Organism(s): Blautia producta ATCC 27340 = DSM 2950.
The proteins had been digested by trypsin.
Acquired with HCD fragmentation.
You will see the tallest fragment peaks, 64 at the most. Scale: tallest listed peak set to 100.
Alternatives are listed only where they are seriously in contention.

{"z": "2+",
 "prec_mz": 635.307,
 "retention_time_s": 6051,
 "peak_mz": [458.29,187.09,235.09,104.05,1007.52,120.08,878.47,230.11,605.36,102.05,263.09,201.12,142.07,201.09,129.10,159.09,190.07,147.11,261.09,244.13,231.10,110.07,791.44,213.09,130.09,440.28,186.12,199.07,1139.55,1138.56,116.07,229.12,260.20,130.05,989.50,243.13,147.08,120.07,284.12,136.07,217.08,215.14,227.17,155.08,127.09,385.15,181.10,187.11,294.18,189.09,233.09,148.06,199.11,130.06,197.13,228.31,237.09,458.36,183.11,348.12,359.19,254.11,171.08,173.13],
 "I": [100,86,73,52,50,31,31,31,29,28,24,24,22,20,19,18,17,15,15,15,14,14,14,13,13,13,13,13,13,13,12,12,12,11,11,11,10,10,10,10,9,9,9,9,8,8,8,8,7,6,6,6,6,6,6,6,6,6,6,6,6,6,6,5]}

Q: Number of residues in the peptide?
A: Residue count: 10.

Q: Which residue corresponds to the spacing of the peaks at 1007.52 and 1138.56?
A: The distance between the peaks is 131.04, which fits the residue mass of methionine (M), 131.04.

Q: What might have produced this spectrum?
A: {"MMESWFPTLK": "99%"}

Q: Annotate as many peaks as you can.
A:
| m/z | ion |
|---|---|
| 102.05 | imm(E) |
| 104.05 | imm(M) |
| 120.08 | imm(F) |
| 129.10 | y1-H2O |
| 130.09 | y1-NH3 |
| 147.11 | y1 |
| 159.09 | imm(W) |
| 181.10 | internal PT-H2O |
| 189.09 | internal ES-CO |
| 197.13 | internal TL-H2O |
| 199.07 | internal ES-H2O |
| 199.11 | internal PT |
| 215.14 | internal TL |
| 217.08 | internal ES |
| 233.09 | internal ME-CO |
| 235.09 | a2 |
| 260.20 | y2 |
| 261.09 | internal ME |
| 263.09 | b2 |
| 294.18 | y5-H2O^2 |
| 348.12 | internal MES |
| 440.28 | y4-H2O |
| 458.29 | y4 |
| 605.36 | y5 |
| 791.44 | y6 |
| 878.47 | y7 |
| 989.50 | y8-H2O |
| 1007.52 | y8 |
| 1138.56 | y9 |

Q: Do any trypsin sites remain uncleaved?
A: Count: 0.

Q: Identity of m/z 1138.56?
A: The ion observed at m/z 1138.56 is y9. It represents the last 9 residues (MESWFPTLK), charge 1+.

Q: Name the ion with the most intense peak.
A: The peak at m/z 458.29 belongs to y4, i.e. the last 4 residues (PTLK), charge 1+.

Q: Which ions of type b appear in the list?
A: b2.